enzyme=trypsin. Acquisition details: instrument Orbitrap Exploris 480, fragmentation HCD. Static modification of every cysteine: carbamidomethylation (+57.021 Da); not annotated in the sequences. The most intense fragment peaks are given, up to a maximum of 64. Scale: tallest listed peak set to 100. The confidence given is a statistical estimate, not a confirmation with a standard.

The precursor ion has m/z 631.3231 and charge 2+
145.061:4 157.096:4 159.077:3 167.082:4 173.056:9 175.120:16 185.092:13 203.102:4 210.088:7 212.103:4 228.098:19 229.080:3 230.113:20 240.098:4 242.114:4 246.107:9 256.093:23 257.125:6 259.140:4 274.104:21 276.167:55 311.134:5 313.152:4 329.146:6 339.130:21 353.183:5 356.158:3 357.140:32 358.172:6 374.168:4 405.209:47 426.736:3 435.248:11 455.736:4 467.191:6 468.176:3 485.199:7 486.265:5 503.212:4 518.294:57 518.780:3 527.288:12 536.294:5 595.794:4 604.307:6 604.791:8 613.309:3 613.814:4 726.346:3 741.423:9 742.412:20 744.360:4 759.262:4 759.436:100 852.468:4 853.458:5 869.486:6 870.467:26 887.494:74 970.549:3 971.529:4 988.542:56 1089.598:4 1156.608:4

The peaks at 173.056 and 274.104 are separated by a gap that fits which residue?
The gap comes to 101.048. The residue that fits is threonine (T), residue mass 101.048.

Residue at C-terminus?
R, arginine.

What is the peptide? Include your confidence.
DGTTQQLLETR
Certainty: 99%

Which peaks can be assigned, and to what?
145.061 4 a2+
157.096 4 unknown
159.077 3 GT internal
167.082 4 unknown
173.056 9 b2+
175.120 16 y1+
185.092 13 TT-H2O internal
203.102 4 TT internal
210.088 7 unknown
212.103 4 TQ-H2O internal
228.098 19 unknown
229.080 3 unknown
230.113 20 TQ internal
240.098 4 unknown
242.114 4 unknown
246.107 9 a3+
256.093 23 b3-H2O+
257.125 6 QQ internal
259.140 4 y2-NH3+
274.104 21 b3+
276.167 55 y2+
311.134 5 unknown
313.152 4 unknown
329.146 6 unknown
339.130 21 unknown
353.183 5 unknown
356.158 3 unknown
357.140 32 b4-H2O+
358.172 6 TQQ internal
374.168 4 unknown
405.209 47 y3+
426.736 3 unknown
435.248 11 y7-H2O++
455.736 4 unknown
467.191 6 unknown
468.176 3 unknown
485.199 7 b5-H2O+
486.265 5 y8-NH3++
503.212 4 b5+
518.294 57 y4+
518.780 3 unknown
527.288 12 unknown
536.294 5 y9-H2O++
595.794 4 unknown
604.307 6 unknown
604.791 8 unknown
613.309 3 unknown
613.814 4 unknown
726.346 3 b7-H2O+
741.423 9 y6-H2O+
742.412 20 y6-NH3+
744.360 4 unknown
759.262 4 unknown
759.436 100 y6+
852.468 4 unknown
853.458 5 unknown
869.486 6 y7-H2O+
870.467 26 y7-NH3+
887.494 74 y7+
970.549 3 unknown
971.529 4 unknown
988.542 56 y8+
1089.598 4 y9+
1156.608 4 unknown

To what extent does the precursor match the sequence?
That is an error of +0.5 ppm, since the calculated m/z is 631.3228.

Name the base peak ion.
What appears at m/z 759.436 is y6+, namely the last 6 residues (QLLETR), charge 1+.